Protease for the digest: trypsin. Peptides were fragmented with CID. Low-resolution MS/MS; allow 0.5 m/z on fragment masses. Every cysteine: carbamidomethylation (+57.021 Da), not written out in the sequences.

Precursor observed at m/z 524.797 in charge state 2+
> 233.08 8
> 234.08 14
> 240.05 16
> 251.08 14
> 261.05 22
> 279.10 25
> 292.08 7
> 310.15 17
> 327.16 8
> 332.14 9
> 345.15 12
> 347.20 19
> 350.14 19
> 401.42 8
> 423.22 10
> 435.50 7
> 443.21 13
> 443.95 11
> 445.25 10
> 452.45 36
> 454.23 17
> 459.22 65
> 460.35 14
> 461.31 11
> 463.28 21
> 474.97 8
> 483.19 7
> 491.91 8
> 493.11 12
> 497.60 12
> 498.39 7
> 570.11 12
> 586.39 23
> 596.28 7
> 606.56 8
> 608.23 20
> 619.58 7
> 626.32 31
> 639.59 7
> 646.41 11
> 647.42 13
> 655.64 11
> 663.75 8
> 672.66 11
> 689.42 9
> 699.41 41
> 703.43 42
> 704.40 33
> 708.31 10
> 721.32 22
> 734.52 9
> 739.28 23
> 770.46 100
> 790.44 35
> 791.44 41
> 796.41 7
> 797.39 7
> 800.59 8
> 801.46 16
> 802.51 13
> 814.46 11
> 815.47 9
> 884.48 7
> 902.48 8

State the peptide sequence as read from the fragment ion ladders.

Precursor m/z 524.797 at 2+ works out to 1047.579 Da neutral mass.

Reading the y ions from the C-terminus, with water plus a proton (19.018) as the start:
y2 310.15: +291.13 = possibly C(+57.02) + M, or K/Q + Y (order not shown)
y3 423.22: +113.07 = L/I
y4 586.39: +163.17 = Y
y5 699.41: +113.02 = L/I
y6 770.46: +71.05 = A
How far from the last y ion to MH+? 278.13 = possibly D + Y, or F + M, or M + M(+15.99) (order not shown)

The b ladder begins at 1.007 (a proton) and is read from the N-terminus:
b2 279.10: +278.09 = possibly D + Y, or F + M, or M + M(+15.99) (order not shown)
b3 350.14: +71.04 = A
b4 463.28: +113.14 = L/I
b5 626.32: +163.04 = Y
b7 902.48: +276.16 = possibly E + F, or E + M(+15.99), or L/I + Y (order not shown)
Beyond the last b ion, up to the whole peptide (MH+, less water): 128.10 = K/Q

Between the cleavages of b 902.48 and y 310.15, by the precursor mass: 163.04 = Y

So far the sequence reads [278.09]ALYLY(K/Q), with masses in place of the unread parts. Read L as L or I.

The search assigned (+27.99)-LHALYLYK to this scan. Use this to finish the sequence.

The gap of 278.09 is (+27.99)-LH, calculated 278.138.
The whole peptide comes to 1047.575 Da, against 1047.579 measured.

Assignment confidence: highly likely
Peak assignments:
- 310.15: y2 +YK
- 423.22: y3 +L
- 586.39: y4 +Y
- 699.41: y5 +L
- 770.46: y6 +A
- 454.23: y7^2+ +H
- 279.10: b2 +(+27.99)-LH
- 350.14: b3 +A
- 463.28: b4 +L
- 626.32: b5 +Y
- 902.48: b7 +LY
- 292.08: y2-18
- 261.05: b2-18
- 332.14: b3-18
- 445.25: b4-18
- 608.23: b5-18
- 721.32: b6-18
- 884.48: b7-18
- 251.08: a2